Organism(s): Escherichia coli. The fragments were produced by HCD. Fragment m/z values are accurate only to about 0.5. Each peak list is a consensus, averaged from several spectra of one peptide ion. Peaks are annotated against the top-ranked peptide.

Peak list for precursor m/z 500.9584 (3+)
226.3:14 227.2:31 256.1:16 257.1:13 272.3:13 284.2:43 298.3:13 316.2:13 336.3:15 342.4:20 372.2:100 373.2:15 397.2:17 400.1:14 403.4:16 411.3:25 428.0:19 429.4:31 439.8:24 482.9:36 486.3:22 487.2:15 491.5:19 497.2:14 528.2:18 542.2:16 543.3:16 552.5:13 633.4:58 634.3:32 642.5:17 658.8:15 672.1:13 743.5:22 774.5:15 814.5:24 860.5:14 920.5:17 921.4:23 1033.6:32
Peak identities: 372.2 y3 +PQK | 486.3 y4 +N | 633.4 y5 +F | 860.5 y7 +NL | 227.2 b2 +IL | 298.3 b3 +A | 411.3 b4 +I | 542.2 b5 +M | 373.2 y3 M+1
Match: ILAIMVNLFNPQK
Certainty: near certain
Could also be: none in contention
Formula: C70H117N17O17S
Calculated monoisotopic mass: 1499.8534 Da
Protein: DNA-binding transcriptional repressor Mlc (mlc, P50456)
Protein positions: 325-337
Taxon: Escherichia coli